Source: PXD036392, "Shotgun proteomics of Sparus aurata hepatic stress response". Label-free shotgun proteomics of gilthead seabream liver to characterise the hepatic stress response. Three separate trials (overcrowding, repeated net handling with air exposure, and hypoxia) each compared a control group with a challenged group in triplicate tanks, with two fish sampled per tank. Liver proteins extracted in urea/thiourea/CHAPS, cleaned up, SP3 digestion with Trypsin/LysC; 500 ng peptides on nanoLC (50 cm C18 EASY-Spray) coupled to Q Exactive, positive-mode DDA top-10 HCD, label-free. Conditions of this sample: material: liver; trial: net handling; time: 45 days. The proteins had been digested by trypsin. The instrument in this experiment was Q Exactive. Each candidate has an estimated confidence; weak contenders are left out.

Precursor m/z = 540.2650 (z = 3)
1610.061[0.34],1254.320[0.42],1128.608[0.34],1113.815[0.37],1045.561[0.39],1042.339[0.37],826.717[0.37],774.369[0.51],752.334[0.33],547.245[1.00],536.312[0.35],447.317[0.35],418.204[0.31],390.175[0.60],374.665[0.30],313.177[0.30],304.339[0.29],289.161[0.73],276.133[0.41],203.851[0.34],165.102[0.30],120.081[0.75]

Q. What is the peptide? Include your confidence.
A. {"FQNINVENIEENR": "secure, 99%"}

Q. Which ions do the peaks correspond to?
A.
547.245	y4
120.081	immonium F
289.161	y2
390.175	b3
774.369	y6
276.133	b2
418.204	y3

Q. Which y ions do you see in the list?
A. y2, y3, y4 and y6.

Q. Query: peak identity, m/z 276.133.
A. Peak m/z 276.133 -> b2: the first 2 residues (FQ), charge 1+.

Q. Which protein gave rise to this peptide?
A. Fructose-bisphosphate aldolase B (aldob, P53447), residues 44 to 56.